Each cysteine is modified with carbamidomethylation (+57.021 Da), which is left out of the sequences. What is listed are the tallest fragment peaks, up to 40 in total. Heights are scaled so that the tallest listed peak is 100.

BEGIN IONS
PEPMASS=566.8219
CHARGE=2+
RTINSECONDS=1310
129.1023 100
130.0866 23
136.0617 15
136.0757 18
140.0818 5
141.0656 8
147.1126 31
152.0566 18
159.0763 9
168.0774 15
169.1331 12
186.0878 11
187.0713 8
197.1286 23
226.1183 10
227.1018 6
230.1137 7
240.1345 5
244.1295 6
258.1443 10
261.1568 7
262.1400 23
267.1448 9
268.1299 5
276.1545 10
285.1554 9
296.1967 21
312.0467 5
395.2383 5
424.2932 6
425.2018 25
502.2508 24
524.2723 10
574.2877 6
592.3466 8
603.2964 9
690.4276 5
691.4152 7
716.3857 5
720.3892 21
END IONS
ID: QGVKPVVYDK (secure)
Modifications: none
Precursor mass error: +0.4 ppm
Backbone bonds with an ion: 7 of 9
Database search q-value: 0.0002
Protein: Glutamate synthase [NADPH] small chain (gltD, B4EXM6)
Position in protein: 169-178
Order not shown by the fragments: Q1-G2, P5-V6
Marked peaks: y1-H2O 129.1023, y1 147.1126, y3 425.2018, y1-NH3 130.0866, y2 262.1400, internal PV 197.1286, internal PVV 296.1967, y6 720.3892, Imm-Y 136.0757, b2-H2O 168.0774, internal PV-CO 169.1331, b2 186.0878, y4 524.2723, b3-H2O 267.1448, b3 285.1554, b6-NH3 592.3466, b7-NH3 691.4152, y2-H2O 244.1295, internal PVVYD 574.2877, internal VKPV 424.2932, b4-H2O 395.2383, b7-H2O 690.4276, b3-NH3 268.1299

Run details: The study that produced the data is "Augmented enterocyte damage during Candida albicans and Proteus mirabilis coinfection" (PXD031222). Species in the dataset: Candida albicans and Proteus mirabilis HI4320. Experimental condition: strain: HI4320; medium: KBM cell culture medium; treatment: none (unconditioned medium); time: 5 h. Peptides were produced with trypsin as the protease. The mass spectrometer was Q Exactive HF.